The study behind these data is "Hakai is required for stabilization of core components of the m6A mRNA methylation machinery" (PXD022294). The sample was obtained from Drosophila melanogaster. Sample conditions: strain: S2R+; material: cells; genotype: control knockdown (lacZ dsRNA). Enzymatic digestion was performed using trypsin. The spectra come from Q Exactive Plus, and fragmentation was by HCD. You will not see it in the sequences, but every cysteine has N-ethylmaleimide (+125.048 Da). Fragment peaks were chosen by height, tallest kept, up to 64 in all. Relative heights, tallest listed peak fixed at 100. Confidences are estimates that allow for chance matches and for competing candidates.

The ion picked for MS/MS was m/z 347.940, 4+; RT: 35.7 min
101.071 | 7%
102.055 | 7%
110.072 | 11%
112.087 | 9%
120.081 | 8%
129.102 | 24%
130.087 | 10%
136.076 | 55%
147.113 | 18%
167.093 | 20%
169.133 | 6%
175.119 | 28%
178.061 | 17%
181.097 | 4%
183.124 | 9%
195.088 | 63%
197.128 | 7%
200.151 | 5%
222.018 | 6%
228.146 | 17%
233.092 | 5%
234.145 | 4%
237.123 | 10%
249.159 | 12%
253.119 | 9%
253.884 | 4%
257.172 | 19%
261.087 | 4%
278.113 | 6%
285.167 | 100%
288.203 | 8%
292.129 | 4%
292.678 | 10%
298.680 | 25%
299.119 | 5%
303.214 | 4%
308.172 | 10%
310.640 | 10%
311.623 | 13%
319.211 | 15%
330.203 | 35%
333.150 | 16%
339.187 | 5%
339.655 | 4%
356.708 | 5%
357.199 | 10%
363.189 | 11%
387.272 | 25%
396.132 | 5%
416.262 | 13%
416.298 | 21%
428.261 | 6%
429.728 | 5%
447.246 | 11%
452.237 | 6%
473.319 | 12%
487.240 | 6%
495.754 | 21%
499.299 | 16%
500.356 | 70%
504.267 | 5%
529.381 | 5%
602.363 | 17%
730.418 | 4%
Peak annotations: 147.113 y1; 303.214 y2; 416.298 y3; 473.319 y4; 602.363 y5; 730.418 y6; 447.246 y7²⁺; 504.267 y8²⁺; 228.146 b2; 285.167 b3; 129.102 y1-H2O; 130.087 y1-NH3; 292.678 y5-H2O²⁺; 356.708 y6-H2O²⁺; 357.199 y6-NH3²⁺; 495.754 y8-NH3²⁺; 200.151 a2; 257.172 a3; 101.071 Q immonium; 102.055 E immonium; 112.087 R-NH3 immonium; 136.076 Y immonium
Proposed sequence: RAGPNYQEGLRK, near certain
Modifications: none
Calculated mass: 1387.7320 Da
Intensity explained: 42%
Backbone bonds with an ion: 10 of 11